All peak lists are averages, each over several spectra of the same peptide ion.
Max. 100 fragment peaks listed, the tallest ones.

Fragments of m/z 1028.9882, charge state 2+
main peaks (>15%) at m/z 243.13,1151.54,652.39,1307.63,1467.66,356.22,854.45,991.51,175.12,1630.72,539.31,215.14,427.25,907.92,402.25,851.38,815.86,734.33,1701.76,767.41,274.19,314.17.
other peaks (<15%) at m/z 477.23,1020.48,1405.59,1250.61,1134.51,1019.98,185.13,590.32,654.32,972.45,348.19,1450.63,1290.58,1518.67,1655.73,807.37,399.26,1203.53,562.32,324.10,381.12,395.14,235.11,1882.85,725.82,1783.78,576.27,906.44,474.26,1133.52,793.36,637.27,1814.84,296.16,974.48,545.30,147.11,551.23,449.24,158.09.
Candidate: IEIAYC[Carbamidomethyl]GVC[Carbamidomethyl]HSDLHQVR [confident]
PTMs: carbamidomethylation on C6 and carbamidomethylation on C9; Monoisotopic mass: 2055.9619 Da; Explained intensity: 97%; Backbone bonds with an ion: 16 of 16; Residues whose order the peaks leave open: none
Fragment assignments: 158.09 [y1-NH3] | 175.12 [y1] | 185.13 [internal IA] | 215.14 [a2] | 235.11 [internal AY] | 243.13 [b2] | 274.19 [y2] | 296.16 [internal EIA-H2O] | 314.17 [internal EIA] | 324.10 [internal YC[Carbamidomethyl]] | 348.19 [internal IAY] | 356.22 [b3] | 381.12 [internal YC[Carbamidomethyl]G] | 395.14 [internal AYC[Carbamidomethyl]] | 399.26 [a4] | 402.25 [y3] | 427.25 [b4] | 477.23 [internal EIAY] | 539.31 [y4] | 562.32 [a5] | 576.27 [y9++] | 590.32 [b5] | 652.39 [y5] | 654.32 [y11++] | 725.82 [y12-NH3++] | 734.33 [y12++] | 767.41 [y6] | 807.37 [b7] | 815.86 [y13++] | 851.38 [y14++] | 854.45 [y7] | 906.44 [b8] | 907.92 [y15++] | 972.45 [y16++] | 974.48 [y8-NH3] | 991.51 [y8] | 1019.98 [precursor-H2O++] | 1020.48 [precursor-NH3++] | 1133.52 [y9-H2O] | 1134.51 [y9-NH3] | 1151.54 [y9] | 1203.53 [b10] | 1250.61 [y10] | 1307.63 [y11] | 1405.59 [b12] | 1450.63 [y12-NH3] | 1467.66 [y12] | 1518.67 [b13] | 1630.72 [y13] | 1655.73 [b14] | 1701.76 [y14] | 1783.78 [b15] | 1814.84 [y15] | 1882.85 [b16]

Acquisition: The material is from Escherichia coli. Method used for fragmentation: HCD.